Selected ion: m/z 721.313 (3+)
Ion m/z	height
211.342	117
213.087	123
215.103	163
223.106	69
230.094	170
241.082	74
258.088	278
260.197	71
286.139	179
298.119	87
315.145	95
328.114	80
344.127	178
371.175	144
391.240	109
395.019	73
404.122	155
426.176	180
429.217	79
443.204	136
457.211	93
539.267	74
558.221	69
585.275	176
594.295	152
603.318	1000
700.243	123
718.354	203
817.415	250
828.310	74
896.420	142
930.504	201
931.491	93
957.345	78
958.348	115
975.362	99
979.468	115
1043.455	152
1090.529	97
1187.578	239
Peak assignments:
y5	603.318
y7	817.415
y10	1187.578
y8	930.504
b3-NH3	426.176
int. PDM	344.127
int. PC[Carbamidomethyl]LVD	585.275
int. VD	215.103
int. QC[Carbamidomethyl]D	404.122
y10++	594.295
int. PC[Carbamidomethyl]L	371.175
b3	443.204
int. DP	213.087
b7-NH3	958.348
y3	391.240
b7	975.362
y9	1090.529
b2	315.145
int. PDMI	457.211
b2-NH3	298.119
int. DPD	328.114
b7-H2O	957.345
b6-H2O	828.310
y2	260.197
ID: QWQC[Carbamidomethyl]DQEPC[Carbamidomethyl]LVDPDMIK (confidence 90%)
Chemical formula: C91H140N24O31S3
Backbone bonds with an ion: 9 of 16
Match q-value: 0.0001
From protein: Tubulointerstitial nephritis antigen-like (TINAGL1, Q9GZM7)
Position in protein: 132-148
Organism: Homo sapiens
Observed mass: 2160.917 Da
Residues the ladder does not order: Q1-W2, C4-E7, V11-D12, P13-D14, I16-K17

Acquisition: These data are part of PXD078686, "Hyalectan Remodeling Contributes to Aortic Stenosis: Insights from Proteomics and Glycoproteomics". Source species: Homo sapiens. Proteins were cut into peptides with trypsin. For these measurements the instrument was Q Exactive HF and fragmentation was done by HCD.